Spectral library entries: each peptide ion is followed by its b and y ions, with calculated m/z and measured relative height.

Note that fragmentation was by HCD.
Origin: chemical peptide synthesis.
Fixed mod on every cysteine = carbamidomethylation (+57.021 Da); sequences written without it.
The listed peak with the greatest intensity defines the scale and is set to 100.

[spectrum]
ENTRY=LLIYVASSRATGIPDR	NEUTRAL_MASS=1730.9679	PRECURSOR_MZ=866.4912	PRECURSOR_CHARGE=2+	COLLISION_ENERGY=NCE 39
m/z | height (%) | ion
175.119 | 100 | y(1)
227.175 | 88 | b(2)
290.146 | 6 | y(2)
340.259 | 29 | b(3)
387.199 | 20 | y(3)
503.323 | 8 | b(4)
557.304 | 6 | y(5)
658.352 | 6 | y(6)
729.389 | 10 | y(7)
753.407 | 7 | y(14)(2+)
809.949 | 7 | y(15)(2+)
1345.784 | 7 | b(13)
1557.864 | 20 | b(15)

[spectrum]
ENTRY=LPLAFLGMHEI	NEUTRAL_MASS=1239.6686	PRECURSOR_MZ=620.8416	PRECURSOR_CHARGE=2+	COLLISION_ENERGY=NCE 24
m/z | height (%) | ion
132.102 | 2 | y(1)
211.144 | 21 | b(2)
261.145 | 3 | y(2)
324.228 | 12 | b(3)
395.265 | 17 | b(4)
398.203 | 8 | y(3)
490.773 | 9 | b(9)(2+)
515.773 | 5 | y(9)(2+)
529.244 | 4 | y(4)
542.334 | 14 | b(5)
555.294 | 46 | b(10)(2+)
564.299 | 100 | y(10)(2+)
586.265 | 27 | y(5)
655.418 | 12 | b(6)
699.349 | 20 | y(6)
843.480 | 3 | b(8)
846.418 | 31 | y(7)
917.455 | 35 | y(8)
980.539 | 5 | b(9)
1030.539 | 32 | y(9)
1127.592 | 10 | y(10)

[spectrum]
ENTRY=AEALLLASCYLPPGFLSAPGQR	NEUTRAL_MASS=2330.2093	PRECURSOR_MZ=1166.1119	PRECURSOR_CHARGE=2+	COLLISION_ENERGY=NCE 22
m/z | height (%) | ion
175.119 | 2 | y(1)
272.124 | 1 | b(3)
385.208 | 2 | b(4)
457.252 | 18 | y(4)
498.292 | 4 | b(5)
528.289 | 4 | y(5)
611.376 | 6 | b(6)
615.321 | 6 | y(6)
682.413 | 7 | b(7)
728.405 | 4 | y(7)
769.445 | 3 | b(8)
875.473 | 1 | y(8)
917.469 | 1 | y(17)(2+)
929.476 | 3 | b(9)
932.495 | 1 | y(9)
974.011 | 1 | y(18)(2+)
1029.548 | 5 | y(10)
1030.553 | 1 | y(19)(2+)
1092.539 | 16 | b(10)
1126.600 | 100 | y(11)
1205.623 | 37 | b(11)
1239.684 | 8 | y(12)
1302.676 | 2 | b(12)
1402.748 | 5 | y(13)
1562.778 | 4 | y(14)
1603.819 | 1 | b(15)
1649.810 | 5 | y(15)
1716.903 | 1 | b(16)
1720.848 | 4 | y(16)
1803.935 | 1 | b(17)
1833.932 | 1 | y(17)
1874.972 | 2 | b(18)

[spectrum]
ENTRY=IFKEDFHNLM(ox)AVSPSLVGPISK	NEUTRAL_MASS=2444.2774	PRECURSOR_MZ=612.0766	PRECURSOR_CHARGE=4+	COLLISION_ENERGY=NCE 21
m/z | height (%) | ion
147.113 | 1 | y(1)
222.644 | 2 | y(4)(2+)
234.145 | 5 | y(2)
251.155 | 3 | y(5)(2+)
261.160 | 3 | b(2)
300.689 | 18 | y(6)(2+)
347.229 | 1 | y(3)
357.231 | 8 | y(7)(2+)
431.210 | 6 | b(10)(3+)
444.282 | 17 | y(4)
449.274 | 67 | y(9)(2+)
454.889 | 5 | b(11)(3+)
459.229 | 1 | b(7)(2+)
487.911 | 4 | b(12)(3+)
492.790 | 17 | y(10)(2+)
501.303 | 100 | y(5)
516.251 | 1 | b(8)(2+)
516.922 | 24 | b(13)(3+)
518.297 | 1 | b(4)
549.273 | 3 | b(14)(3+)
572.793 | 1 | b(9)(2+)
578.284 | 8 | b(15)(3+)
600.372 | 81 | y(6)
615.978 | 3 | b(16)(3+)
633.324 | 3 | b(5)
643.336 | 2 | y(18)(3+)
646.311 | 8 | b(10)(2+)
649.001 | 4 | b(17)(3+)
668.008 | 3 | b(18)(3+)
681.829 | 27 | b(11)(2+)
700.359 | 1 | b(19)(3+)
713.456 | 16 | y(7)
729.049 | 1 | y(20)(3+)
731.363 | 38 | b(12)(2+)
774.879 | 50 | b(13)(2+)
780.393 | 1 | b(6)
800.488 | 10 | y(8)
823.406 | 1 | b(14)(2+)
866.922 | 35 | b(15)(2+)
897.540 | 14 | y(9)
917.452 | 1 | b(7)
923.464 | 25 | b(16)(2+)
972.998 | 1 | b(17)(2+)
984.572 | 8 | y(10)
1001.509 | 1 | b(18)(2+)
1461.719 | 1 | b(12)

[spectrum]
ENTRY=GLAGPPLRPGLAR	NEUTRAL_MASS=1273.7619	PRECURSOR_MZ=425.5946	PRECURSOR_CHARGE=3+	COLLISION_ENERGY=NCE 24
m/z | height (%) | ion
171.113 | 12 | b(2)
175.119 | 2 | y(1)
242.150 | 3 | b(3)
299.171 | 1 | b(4)
391.753 | 1 | y(7)(2+)
440.280 | 6 | y(8)(2+)
488.806 | 19 | y(9)(2+)
513.314 | 1 | y(5)
517.317 | 39 | y(10)(2+)
552.835 | 100 | y(11)(2+)
859.515 | 1 | b(9)

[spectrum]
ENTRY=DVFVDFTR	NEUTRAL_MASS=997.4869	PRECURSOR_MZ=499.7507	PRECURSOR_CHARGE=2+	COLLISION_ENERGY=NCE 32
m/z | height (%) | ion
175.119 | 8 | y(1)
215.103 | 32 | b(2)
276.167 | 3 | y(2)
319.169 | 1 | y(5)(2+)
362.171 | 13 | b(3)
392.703 | 1 | y(6)(2+)
423.235 | 36 | y(3)
461.239 | 1 | b(4)
538.262 | 75 | y(4)
637.330 | 56 | y(5)
784.399 | 100 | y(6)

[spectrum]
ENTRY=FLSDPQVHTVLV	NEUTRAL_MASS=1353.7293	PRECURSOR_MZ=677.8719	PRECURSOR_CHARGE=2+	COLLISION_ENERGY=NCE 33
m/z | height (%) | ion
118.086 | 7 | y(1)
231.170 | 40 | y(2)
261.160 | 100 | b(2)
348.192 | 11 | b(3)
446.766 | 5 | y(8)(2+)
463.219 | 12 | b(4)
513.256 | 6 | b(9)(2+)
568.345 | 40 | y(5)
667.414 | 7 | y(6)
688.330 | 4 | b(6)
787.398 | 6 | b(7)
892.525 | 64 | y(8)
924.457 | 6 | b(8)
1025.505 | 11 | b(9)
1094.584 | 41 | y(10)
1124.573 | 14 | b(10)
1207.668 | 4 | y(11)
1237.658 | 2 | b(11)

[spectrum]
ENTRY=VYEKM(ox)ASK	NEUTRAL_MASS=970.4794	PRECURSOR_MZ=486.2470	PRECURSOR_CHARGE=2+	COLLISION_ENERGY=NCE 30
m/z | height (%) | ion
147.113 | 100 | y(1)
234.145 | 20 | y(2)
263.139 | 29 | b(2)
355.181 | 14 | y(6)(2+)
436.713 | 65 | y(7)(2+)
452.217 | 16 | y(4)
709.355 | 80 | y(6)
872.418 | 48 | y(7)

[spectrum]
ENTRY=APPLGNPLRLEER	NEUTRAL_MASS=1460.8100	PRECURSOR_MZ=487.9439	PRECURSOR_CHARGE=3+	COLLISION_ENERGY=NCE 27
m/z | height (%) | ion
169.097 | 8 | b(2)
175.119 | 1 | y(1)
266.150 | 1 | b(3)
304.162 | 3 | y(2)
379.234 | 1 | b(4)
456.767 | 1 | y(7)(2+)
513.788 | 1 | y(8)(2+)
542.299 | 5 | y(9)(2+)
598.841 | 4 | y(10)(2+)
647.367 | 100 | y(11)(2+)
695.894 | 2 | y(12)(2+)

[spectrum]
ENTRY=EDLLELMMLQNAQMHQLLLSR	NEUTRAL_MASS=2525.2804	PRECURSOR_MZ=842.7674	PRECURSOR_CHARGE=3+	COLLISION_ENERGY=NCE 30
m/z | height (%) | ion
245.077 | 62 | b(2)
262.151 | 13 | y(2)
358.161 | 80 | b(3)
375.235 | 24 | y(3)
471.245 | 13 | b(4)
488.319 | 16 | y(4)
600.288 | 19 | b(5)
655.854 | 24 | y(11)(2+)
729.462 | 19 | y(6)
776.425 | 84 | y(13)(2+)
841.945 | 71 | y(14)(2+)
866.521 | 24 | y(7)
907.465 | 100 | y(15)(2+)
964.007 | 68 | y(16)(2+)
997.561 | 41 | y(8)
1028.529 | 87 | y(17)(2+)
1085.071 | 16 | y(18)(2+)
1125.620 | 25 | y(9)

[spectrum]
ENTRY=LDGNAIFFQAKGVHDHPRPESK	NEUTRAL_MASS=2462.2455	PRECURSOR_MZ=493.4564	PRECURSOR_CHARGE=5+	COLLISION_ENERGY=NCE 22
m/z | height (%) | ion
147.113 | 1 | y(1)
229.118 | 14 | b(2)
234.145 | 4 | y(2)
284.156 | 1 | y(7)(3+)
286.140 | 1 | b(3)
357.201 | 1 | y(6)(2+)
368.184 | 1 | y(9)(3+)
400.183 | 2 | b(4)
425.730 | 7 | y(7)(2+)
460.240 | 1 | y(4)
462.913 | 1 | y(12)(3+)
471.220 | 18 | b(5)
483.244 | 1 | y(8)(2+)
529.278 | 6 | y(14)(3+)
538.607 | 1 | b(15)(3+)
551.773 | 1 | y(9)(2+)
578.301 | 28 | y(15)(3+)
584.294 | 15 | b(16)(3+)
584.304 | 15 | b(6)
627.324 | 100 | y(16)(3+)
629.818 | 2 | y(11)(2+)
665.018 | 19 | y(17)(3+)
668.678 | 1 | b(18)(3+)
688.697 | 15 | y(18)(3+)
693.865 | 1 | y(12)(2+)
713.394 | 1 | y(6)
726.712 | 2 | y(19)(3+)
729.384 | 1 | y(13)(2+)
731.372 | 1 | b(7)
793.413 | 1 | y(14)(2+)
866.948 | 1 | y(15)(2+)
940.482 | 1 | y(16)(2+)

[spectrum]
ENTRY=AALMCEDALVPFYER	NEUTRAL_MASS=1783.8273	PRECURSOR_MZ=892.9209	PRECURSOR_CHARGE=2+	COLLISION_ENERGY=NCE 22
m/z | height (%) | ion
175.119 | 2 | y(1)
256.166 | 9 | b(3)
304.162 | 2 | y(2)
387.206 | 3 | b(4)
467.225 | 3 | y(3)
547.237 | 3 | b(5)
614.293 | 1 | y(4)
676.279 | 2 | b(6)
699.822 | 2 | y(11)(2+)
711.346 | 100 | y(5)
765.342 | 4 | y(12)(2+)
791.306 | 3 | b(7)
810.414 | 21 | y(6)
821.884 | 3 | y(13)(2+)
862.343 | 8 | b(8)
923.499 | 11 | y(7)
975.427 | 19 | b(9)
994.536 | 5 | y(8)
1074.496 | 34 | b(10)
1109.563 | 8 | y(9)
1238.605 | 8 | y(10)
1318.617 | 1 | b(12)
1398.636 | 13 | y(11)
1529.676 | 3 | y(12)
1610.723 | 1 | b(14)